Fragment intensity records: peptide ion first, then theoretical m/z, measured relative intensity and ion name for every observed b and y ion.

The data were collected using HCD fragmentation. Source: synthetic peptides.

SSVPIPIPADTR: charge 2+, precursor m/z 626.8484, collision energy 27
m_z 769.420 relInt 100 label y7
m_z 979.557 relInt 39 label y9
m_z 385.214 relInt 33 label y7++
m_z 559.283 relInt 26 label y5
m_z 490.282 relInt 20 label y9++
m_z 371.193 relInt 8 label b4
m_z 539.816 relInt 5 label y10++
m_z 484.277 relInt 4 label b5
m_z 274.140 relInt 3 label b3
m_z 276.167 relInt 3 label y2
m_z 882.504 relInt 3 label y8
m_z 175.071 relInt 2 label b2
m_z 441.756 relInt 2 label y8++
m_z 672.367 relInt 2 label y6

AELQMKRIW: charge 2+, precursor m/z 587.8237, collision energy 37
m_z 733.418 relInt 100 label y5
m_z 201.087 relInt 79 label b2
m_z 861.476 relInt 70 label y6
m_z 205.097 relInt 43 label y1
m_z 602.377 relInt 39 label y4
m_z 474.282 relInt 19 label y3
m_z 429.237 relInt 9 label b7++
m_z 314.171 relInt 8 label b3
m_z 431.242 relInt 7 label y6++
m_z 552.305 relInt 6 label y8++
m_z 857.466 relInt 6 label b7
m_z 318.181 relInt 4 label y2
m_z 442.230 relInt 4 label b4
m_z 1103.603 relInt 4 label y8
m_z 367.213 relInt 3 label y5++

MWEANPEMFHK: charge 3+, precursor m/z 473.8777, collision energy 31
m_z 788.376 relInt 100 label y6
m_z 394.692 relInt 76 label y6++
m_z 562.281 relInt 65 label y4
m_z 318.127 relInt 47 label b2
m_z 284.172 relInt 40 label y2
m_z 973.456 relInt 38 label y8
m_z 431.240 relInt 28 label y3
m_z 691.323 relInt 24 label y5
m_z 447.170 relInt 19 label b3
m_z 147.113 relInt 18 label y1
m_z 632.250 relInt 18 label b5
m_z 902.419 relInt 11 label y7
m_z 518.207 relInt 9 label b4
m_z 551.753 relInt 8 label y9++

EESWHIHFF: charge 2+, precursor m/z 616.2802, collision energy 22
m_z 533.741 relInt 100 label b8++
m_z 313.155 relInt 73 label y2
m_z 919.406 relInt 63 label b7
m_z 973.468 relInt 47 label y7
m_z 487.238 relInt 44 label y7++
m_z 700.357 relInt 35 label y5
m_z 460.206 relInt 33 label b7++
m_z 563.298 relInt 31 label y4
m_z 450.214 relInt 30 label y3
m_z 166.086 relInt 27 label y1
m_z 259.092 relInt 23 label b2
m_z 669.263 relInt 23 label b5
m_z 551.759 relInt 18 label y8++
m_z 886.436 relInt 16 label y6
m_z 1066.474 relInt 14 label b8
m_z 782.347 relInt 13 label b6
m_z 346.124 relInt 7 label b3
m_z 443.722 relInt 5 label y6++

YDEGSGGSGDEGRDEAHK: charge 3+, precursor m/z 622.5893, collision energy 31
m_z 729.814 relInt 100 label y15++
m_z 794.335 relInt 79 label y16++
m_z 279.098 relInt 75 label b2
m_z 657.787 relInt 72 label y13++
m_z 851.849 relInt 56 label y17++
m_z 701.303 relInt 54 label y14++
m_z 629.276 relInt 28 label y12++
m_z 812.401 relInt 25 label y7
m_z 600.766 relInt 22 label y11++
m_z 557.250 relInt 21 label y10++
m_z 941.444 relInt 17 label y8
m_z 471.225 relInt 12 label y8++
m_z 1113.492 relInt 12 label y10
m_z 408.140 relInt 8 label b3
m_z 755.379 relInt 6 label y6
m_z 1056.470 relInt 6 label y9
m_z 406.704 relInt 5 label y7++
m_z 528.739 relInt 5 label y9++
m_z 1200.524 relInt 5 label y11
m_z 147.113 relInt 3 label y1
m_z 284.172 relInt 3 label y2
m_z 465.162 relInt 3 label b4
m_z 1257.545 relInt 3 label y12
m_z 1314.567 relInt 3 label y13